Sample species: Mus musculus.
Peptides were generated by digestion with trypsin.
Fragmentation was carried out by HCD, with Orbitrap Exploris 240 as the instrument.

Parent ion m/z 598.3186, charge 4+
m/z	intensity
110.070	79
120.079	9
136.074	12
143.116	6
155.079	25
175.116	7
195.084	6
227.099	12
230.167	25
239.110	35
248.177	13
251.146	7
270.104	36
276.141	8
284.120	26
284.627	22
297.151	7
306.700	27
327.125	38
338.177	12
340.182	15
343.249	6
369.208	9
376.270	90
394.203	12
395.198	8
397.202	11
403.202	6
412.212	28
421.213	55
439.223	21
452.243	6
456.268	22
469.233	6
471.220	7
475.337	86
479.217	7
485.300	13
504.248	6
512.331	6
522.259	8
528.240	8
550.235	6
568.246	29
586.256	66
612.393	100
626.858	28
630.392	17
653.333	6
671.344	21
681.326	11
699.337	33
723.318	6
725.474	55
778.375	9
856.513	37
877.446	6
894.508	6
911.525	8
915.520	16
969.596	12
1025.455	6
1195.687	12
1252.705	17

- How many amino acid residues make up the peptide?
  A total of 20 residues.

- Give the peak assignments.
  [(376.270, "y1+"), (475.337, "y2+"), (612.393, "y3+"), (306.700, "y3++"), (725.474, "y4+"), (856.513, "y5+"), (969.596, "y6+"), (485.300, "y6++"), (1195.687, "y8+"), (1252.705, "y9+"), (626.858, "y9++"), (239.110, "b2+"), (338.177, "b3+"), (439.223, "b4+"), (586.256, "b5+"), (699.337, "b6+"), (1025.455, "b10+"), (421.213, "b4-H2O+"), (522.259, "b5-CH4SO+"), (568.246, "b5-H2O+"), (284.627, "b5-H2O++"), (681.326, "b6-H2O+"), (778.375, "b7-H2O+"), (671.344, "a6+"), (155.079, "int. PG"), (227.099, "int. PE"), (251.146, "int. LH"), (270.104, "int. PGD"), (284.120, "int. GPE"), (327.125, "int. PGDG"), (340.182, "int. PEL"), (397.202, "int. IGPE"), (471.220, "int. PELM"), (110.070, "imm. H"), (230.167, "cleaved tag")]

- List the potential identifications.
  {"HTVTM[Oxidation]IPGDGIGPELMLHVK[TMT6plex]": "near certain"}